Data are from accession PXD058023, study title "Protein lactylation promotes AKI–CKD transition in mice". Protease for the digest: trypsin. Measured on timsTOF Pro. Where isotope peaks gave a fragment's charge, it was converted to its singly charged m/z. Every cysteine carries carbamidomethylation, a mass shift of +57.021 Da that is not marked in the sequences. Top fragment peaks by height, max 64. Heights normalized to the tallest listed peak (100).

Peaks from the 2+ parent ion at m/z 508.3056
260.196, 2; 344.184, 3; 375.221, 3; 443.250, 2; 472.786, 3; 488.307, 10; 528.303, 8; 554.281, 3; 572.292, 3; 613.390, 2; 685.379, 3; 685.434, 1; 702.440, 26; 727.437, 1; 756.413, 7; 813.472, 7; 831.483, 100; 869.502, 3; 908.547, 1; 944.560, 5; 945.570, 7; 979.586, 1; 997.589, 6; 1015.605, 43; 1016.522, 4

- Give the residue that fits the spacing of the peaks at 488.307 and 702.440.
  Difference 214.133, in line with lysine (K) with hydroxyisobutyrylation (residue mass 214.132).

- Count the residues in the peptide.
  The peptide is 8 residues long.

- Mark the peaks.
  260.196 = y2; 375.221 = y3; 488.307 = y4; 702.440 = y5; 831.483 = y6; 944.560 = y7; 472.786 = y7++; 528.303 = b4; 756.413 = b6; 869.502 = b7; 813.472 = y6-H2O; 1015.605 = p; 344.184 = int EK(hib); 443.250 = int K(hib)ID; 572.292 = int EK(hib)ID

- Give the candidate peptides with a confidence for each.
  #1 ALEK(hib)IDLK | good, 90%

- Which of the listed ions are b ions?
  b4, b6 and b7.

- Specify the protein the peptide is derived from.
  Large ribosomal subunit protein uL3 (Rpl3, P27659), residues 359 to 366.